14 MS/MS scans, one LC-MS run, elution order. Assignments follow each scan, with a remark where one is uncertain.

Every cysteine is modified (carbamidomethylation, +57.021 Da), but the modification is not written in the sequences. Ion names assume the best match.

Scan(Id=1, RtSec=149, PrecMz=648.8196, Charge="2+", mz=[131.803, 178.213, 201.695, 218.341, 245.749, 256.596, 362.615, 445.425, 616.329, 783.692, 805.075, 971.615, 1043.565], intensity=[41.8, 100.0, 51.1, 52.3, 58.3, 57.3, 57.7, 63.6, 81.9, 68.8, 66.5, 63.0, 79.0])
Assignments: 616.329 y6
Sequences that fit:
1. AHTFSHPPSSTK, probability 0.30

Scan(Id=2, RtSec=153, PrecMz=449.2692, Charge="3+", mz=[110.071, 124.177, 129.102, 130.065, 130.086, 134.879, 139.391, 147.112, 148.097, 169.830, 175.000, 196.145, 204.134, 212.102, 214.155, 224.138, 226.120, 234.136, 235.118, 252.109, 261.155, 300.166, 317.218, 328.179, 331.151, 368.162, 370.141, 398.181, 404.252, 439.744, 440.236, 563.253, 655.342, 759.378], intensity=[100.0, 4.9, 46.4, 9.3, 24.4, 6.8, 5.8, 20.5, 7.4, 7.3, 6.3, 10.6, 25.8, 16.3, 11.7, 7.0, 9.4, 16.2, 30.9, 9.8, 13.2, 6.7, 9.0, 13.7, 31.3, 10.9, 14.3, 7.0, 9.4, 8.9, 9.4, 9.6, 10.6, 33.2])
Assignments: none
Sequences that fit: none found

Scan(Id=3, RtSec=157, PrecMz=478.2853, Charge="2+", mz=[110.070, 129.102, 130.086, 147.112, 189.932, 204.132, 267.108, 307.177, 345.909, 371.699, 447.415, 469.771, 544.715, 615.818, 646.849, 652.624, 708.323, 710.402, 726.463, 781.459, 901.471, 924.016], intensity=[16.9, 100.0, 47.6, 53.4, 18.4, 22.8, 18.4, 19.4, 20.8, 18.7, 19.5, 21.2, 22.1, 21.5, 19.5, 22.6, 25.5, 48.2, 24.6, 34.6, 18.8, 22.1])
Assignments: none
Sequences that fit: unassigned

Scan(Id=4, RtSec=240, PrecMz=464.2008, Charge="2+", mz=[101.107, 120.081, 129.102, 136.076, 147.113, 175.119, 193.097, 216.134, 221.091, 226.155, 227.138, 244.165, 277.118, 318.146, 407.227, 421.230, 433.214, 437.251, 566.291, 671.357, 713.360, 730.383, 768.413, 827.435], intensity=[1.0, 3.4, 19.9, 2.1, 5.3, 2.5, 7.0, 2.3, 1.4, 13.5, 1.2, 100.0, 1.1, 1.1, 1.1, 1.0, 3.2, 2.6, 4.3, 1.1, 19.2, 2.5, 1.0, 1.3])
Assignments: none
Sequences that fit: no peptide assigned

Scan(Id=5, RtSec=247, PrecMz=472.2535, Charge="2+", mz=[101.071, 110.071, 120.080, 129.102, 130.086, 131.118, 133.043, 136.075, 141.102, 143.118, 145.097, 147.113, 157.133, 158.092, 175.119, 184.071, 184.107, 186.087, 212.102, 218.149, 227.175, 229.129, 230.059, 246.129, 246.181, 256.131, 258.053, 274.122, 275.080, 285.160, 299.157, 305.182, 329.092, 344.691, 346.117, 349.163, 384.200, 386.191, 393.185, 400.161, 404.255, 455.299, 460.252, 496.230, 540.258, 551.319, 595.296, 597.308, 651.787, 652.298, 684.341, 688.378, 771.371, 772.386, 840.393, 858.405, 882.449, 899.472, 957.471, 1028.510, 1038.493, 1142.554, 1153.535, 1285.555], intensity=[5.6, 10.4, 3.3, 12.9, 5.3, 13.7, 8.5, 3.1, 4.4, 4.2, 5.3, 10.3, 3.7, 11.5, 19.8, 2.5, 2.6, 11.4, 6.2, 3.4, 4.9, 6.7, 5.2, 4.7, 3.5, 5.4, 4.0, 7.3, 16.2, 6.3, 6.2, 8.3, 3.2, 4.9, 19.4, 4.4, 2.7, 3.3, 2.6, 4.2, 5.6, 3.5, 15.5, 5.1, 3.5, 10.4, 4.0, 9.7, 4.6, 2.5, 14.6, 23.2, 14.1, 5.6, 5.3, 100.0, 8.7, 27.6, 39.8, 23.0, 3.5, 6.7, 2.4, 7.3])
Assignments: none
Sequences that fit: no reliable match

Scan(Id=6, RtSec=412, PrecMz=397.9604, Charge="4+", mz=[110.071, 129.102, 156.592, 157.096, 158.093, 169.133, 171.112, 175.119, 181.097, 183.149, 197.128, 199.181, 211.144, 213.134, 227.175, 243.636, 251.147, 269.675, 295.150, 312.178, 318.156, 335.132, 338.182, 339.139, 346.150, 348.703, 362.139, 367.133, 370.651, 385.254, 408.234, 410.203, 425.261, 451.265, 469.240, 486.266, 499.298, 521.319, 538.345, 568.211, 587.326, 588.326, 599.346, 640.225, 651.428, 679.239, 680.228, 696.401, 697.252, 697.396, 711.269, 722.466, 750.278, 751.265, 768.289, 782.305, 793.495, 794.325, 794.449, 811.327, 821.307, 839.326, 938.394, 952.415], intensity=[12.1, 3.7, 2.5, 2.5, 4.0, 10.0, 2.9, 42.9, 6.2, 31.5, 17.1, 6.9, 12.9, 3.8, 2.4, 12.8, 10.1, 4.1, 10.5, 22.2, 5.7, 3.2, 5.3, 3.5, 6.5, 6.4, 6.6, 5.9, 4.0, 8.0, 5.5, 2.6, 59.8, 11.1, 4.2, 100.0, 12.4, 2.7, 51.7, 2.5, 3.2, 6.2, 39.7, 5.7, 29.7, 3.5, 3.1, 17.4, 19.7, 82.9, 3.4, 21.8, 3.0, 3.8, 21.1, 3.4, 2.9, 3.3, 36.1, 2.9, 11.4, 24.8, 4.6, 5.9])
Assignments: none
Sequences that fit: no confident match

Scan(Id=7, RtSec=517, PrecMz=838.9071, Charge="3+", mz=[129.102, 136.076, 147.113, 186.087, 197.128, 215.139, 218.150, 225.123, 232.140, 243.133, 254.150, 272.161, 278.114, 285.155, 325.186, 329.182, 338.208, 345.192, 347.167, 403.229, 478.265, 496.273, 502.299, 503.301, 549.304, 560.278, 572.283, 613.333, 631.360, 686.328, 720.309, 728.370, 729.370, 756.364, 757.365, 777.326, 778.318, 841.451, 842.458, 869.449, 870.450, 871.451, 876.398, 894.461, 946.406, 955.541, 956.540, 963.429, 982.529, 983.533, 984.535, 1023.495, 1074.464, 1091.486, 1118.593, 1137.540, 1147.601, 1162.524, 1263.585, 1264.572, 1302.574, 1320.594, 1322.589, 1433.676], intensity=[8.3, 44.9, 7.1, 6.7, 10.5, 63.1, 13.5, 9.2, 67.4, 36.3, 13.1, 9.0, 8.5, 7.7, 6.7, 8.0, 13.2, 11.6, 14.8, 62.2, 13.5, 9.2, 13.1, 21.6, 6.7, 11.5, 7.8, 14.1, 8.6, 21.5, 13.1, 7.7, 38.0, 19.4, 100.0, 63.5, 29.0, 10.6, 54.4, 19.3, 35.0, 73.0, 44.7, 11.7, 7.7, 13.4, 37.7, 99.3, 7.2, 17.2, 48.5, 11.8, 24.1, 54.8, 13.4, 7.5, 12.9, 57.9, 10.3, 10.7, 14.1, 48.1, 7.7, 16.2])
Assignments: none
Sequences that fit: none found

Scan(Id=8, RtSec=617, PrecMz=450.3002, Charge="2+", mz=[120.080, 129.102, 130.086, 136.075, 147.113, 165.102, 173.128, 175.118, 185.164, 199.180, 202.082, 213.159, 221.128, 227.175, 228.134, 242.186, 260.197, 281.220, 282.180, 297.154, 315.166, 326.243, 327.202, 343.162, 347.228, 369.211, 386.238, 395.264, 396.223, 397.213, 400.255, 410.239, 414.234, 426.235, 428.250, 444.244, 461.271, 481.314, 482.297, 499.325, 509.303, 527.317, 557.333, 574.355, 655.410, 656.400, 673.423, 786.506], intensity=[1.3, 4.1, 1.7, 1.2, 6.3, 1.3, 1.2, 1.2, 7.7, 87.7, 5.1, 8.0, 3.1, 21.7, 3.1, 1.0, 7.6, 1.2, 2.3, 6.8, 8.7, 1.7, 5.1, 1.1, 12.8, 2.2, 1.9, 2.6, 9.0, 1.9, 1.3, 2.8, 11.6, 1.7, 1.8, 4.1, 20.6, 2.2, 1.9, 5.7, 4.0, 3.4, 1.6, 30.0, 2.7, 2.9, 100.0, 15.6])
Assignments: 129.102 y1-H2O, 130.086 y1-NH3, 147.113 y1, 185.164 internal IV-CO, 199.180 a2, 202.082 internal NS, 213.159 internal IV, 227.175 b2, 228.134 internal LN, 242.186 y2-H2O, 260.197 y2, 297.154 internal LNS-H2O, 315.166 internal LNS, 326.243 b3, 327.202 internal VLN, 347.228 y3, 414.234 internal VLNS, 428.250 internal LNSL, 444.244 y4-NH3, 461.271 y4, 557.333 y5-NH3, 574.355 y5, 655.410 y6-H2O, 656.400 y6-NH3, 673.423 y6, 786.506 y7
Sequences that fit:
1. LIVLNSLK, probability 0.85
2. LLVLNSLK, probability 0.10
The I/L forms fit the peaks equally well.

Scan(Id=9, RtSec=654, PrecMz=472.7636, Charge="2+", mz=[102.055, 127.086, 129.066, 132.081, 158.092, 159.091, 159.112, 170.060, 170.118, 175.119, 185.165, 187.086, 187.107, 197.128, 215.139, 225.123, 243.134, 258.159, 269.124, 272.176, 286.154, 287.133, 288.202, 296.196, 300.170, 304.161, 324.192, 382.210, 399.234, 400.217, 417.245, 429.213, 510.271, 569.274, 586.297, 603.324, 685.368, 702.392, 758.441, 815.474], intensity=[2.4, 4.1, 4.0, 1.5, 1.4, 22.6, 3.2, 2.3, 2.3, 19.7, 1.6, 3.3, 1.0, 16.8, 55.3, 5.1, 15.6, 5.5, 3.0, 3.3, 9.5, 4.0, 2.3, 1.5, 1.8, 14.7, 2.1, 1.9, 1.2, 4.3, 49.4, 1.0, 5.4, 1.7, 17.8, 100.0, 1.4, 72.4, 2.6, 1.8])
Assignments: 102.055 a1, 158.092 y1-NH3, 159.091 immonium W, 175.119 y1, 215.139 a2, 225.123 b2-H2O, 243.134 b2, 272.176 internal WL-CO, 286.154 y2-H2O, 287.133 y2-NH3, 300.170 internal WL, 304.161 y2, 324.192 b3-H2O, 399.234 y3-H2O, 400.217 y3-NH3, 417.245 y3, 429.213 internal WLE, 510.271 b4-H2O, 586.297 y4-NH3, 603.324 y4, 685.368 y5-NH3, 702.392 y5, 815.474 y6
Sequences that fit:
1. EIVWLER, probability 0.95

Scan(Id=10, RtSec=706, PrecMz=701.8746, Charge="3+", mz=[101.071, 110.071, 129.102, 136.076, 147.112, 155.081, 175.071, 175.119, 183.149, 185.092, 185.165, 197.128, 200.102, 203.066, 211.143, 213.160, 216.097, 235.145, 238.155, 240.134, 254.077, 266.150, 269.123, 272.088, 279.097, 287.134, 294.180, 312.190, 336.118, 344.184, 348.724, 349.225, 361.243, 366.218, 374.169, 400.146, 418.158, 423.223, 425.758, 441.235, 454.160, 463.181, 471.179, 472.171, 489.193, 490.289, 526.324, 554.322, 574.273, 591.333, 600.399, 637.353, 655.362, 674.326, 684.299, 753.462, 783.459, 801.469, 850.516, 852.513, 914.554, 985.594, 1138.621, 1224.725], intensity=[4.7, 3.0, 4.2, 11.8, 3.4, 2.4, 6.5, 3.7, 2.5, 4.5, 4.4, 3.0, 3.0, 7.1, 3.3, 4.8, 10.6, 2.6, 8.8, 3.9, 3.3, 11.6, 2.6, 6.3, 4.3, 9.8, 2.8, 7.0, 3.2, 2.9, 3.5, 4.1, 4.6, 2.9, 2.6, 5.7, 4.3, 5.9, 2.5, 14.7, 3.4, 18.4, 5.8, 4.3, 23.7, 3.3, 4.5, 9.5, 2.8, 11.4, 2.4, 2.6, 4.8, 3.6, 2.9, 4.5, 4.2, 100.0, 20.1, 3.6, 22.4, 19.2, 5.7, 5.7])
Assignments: none
Sequences that fit: unassigned
Some peaks fit a peptide that may have been co-isolated: DSSQAIPITELTK [z=2] - 147.112 y1, 203.066 b2, 361.243 y3, 418.158 b4, 489.193 b5, 490.289 y4, 591.333 y5, 801.469 y7, 914.554 y8, 985.594 y9

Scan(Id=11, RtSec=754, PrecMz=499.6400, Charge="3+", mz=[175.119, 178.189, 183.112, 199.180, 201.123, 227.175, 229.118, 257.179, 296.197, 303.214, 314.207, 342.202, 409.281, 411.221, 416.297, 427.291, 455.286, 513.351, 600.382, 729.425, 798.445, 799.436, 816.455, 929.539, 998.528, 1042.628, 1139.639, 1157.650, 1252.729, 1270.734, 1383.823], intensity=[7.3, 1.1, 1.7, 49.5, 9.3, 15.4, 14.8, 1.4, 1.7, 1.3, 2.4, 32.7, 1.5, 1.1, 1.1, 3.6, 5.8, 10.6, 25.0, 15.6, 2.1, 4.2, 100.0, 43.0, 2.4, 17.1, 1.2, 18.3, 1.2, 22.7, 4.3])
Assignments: none
Sequences that fit: unidentified

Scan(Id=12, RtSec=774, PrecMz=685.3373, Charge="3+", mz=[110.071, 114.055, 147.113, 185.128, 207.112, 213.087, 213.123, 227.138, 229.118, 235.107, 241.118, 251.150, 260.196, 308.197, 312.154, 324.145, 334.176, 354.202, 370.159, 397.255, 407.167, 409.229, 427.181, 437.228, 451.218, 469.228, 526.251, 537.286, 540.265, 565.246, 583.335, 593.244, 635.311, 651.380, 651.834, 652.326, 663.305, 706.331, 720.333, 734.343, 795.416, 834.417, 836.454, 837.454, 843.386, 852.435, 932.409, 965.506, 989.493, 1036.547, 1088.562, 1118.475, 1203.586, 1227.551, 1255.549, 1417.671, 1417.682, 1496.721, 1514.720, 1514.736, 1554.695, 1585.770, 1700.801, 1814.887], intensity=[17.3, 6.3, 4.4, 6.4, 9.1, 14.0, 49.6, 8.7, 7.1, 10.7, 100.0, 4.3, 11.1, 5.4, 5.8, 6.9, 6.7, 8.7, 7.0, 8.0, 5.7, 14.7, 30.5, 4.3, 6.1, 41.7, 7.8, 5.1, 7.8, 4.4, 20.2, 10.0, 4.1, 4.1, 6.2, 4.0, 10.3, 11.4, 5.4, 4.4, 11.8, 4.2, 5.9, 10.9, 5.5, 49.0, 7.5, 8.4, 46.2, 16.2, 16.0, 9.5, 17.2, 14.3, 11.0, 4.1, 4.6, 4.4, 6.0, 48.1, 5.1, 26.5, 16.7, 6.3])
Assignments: none
Sequences that fit: no reliable match

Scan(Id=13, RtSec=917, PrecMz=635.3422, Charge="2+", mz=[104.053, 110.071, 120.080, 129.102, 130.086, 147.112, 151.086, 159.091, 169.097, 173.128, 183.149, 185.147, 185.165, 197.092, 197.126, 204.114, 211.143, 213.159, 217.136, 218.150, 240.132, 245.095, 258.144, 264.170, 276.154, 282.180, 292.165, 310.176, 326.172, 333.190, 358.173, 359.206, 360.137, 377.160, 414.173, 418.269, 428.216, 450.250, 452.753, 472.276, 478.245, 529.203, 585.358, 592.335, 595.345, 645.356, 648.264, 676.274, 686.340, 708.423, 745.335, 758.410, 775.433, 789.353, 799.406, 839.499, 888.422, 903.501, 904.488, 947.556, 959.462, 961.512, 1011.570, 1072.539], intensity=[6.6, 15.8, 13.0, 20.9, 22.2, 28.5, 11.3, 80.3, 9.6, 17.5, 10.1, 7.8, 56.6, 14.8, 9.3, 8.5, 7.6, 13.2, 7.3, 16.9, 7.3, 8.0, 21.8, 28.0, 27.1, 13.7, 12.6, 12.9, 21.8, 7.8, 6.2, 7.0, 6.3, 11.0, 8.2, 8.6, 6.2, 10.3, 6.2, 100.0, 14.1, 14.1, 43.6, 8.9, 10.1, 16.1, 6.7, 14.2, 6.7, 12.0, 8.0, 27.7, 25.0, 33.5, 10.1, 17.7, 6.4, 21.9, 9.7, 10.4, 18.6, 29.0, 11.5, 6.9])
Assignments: none
Sequences that fit: none found

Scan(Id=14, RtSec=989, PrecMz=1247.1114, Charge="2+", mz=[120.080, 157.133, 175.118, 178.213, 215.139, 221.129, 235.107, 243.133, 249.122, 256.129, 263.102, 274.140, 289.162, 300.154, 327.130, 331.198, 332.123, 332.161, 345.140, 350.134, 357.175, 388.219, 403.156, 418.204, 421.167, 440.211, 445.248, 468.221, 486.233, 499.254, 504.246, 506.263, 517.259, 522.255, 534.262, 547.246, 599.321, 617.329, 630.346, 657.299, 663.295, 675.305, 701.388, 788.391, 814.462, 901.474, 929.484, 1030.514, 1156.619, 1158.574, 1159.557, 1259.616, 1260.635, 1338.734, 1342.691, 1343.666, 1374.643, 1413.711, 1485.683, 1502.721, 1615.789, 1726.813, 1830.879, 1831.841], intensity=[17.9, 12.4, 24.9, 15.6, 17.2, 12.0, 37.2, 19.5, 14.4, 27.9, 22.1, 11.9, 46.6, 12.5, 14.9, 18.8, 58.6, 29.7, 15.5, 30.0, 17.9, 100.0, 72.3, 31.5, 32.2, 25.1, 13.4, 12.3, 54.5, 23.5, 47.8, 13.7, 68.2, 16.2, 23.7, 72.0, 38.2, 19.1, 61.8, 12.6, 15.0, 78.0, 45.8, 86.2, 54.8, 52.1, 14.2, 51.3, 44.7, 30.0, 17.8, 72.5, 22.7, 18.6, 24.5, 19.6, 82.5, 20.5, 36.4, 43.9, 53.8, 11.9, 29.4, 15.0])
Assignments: none
Sequences that fit: not identified

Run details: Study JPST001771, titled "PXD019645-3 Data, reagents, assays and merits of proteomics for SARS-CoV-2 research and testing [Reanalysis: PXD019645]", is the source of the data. Sample details: material: cells. Proteolysis: trypsin. The instrument used was Orbitrap Fusion Lumos.